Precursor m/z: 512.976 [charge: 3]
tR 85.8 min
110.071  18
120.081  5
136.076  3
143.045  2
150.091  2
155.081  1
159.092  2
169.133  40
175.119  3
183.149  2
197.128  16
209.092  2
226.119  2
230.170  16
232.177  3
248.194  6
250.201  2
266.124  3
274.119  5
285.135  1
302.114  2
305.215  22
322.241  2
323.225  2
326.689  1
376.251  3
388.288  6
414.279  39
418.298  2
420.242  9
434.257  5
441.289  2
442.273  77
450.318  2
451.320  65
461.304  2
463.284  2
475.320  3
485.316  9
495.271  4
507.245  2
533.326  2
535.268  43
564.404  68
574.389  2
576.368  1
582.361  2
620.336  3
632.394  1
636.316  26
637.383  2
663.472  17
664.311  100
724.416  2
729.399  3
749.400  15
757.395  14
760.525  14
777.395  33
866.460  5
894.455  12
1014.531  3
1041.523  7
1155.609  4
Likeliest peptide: (+304.21)-DDEIPVLK(+304.21) (prob. 0.99)
Modifications: a TMTpro tag on the N-terminus and a TMTpro tag on K8
Calculated mass: 1535.9056 Da
Intensity explained: 61%
Protein match: Eukaryotic translation initiation factor 5B (Eif5b, Q05D44)
Taxon: Mus musculus
Precursor neutral mass: 1535.906 Da
What each peak is: 169.133: internal PV-CO; 197.128: internal PV; 305.215: whole tag; 420.242: b1; 451.320: y1; 535.268: b2; 564.404: y2; 636.316: a3; 663.472: y3; 664.311: b3; 749.400: a4; 760.525: y4; 777.395: b4

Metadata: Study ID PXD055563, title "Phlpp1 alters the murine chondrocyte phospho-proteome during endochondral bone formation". Sample species: Mus musculus. The peptides come from proteins digested with trypsin. Data were collected on Orbitrap Fusion Lumos.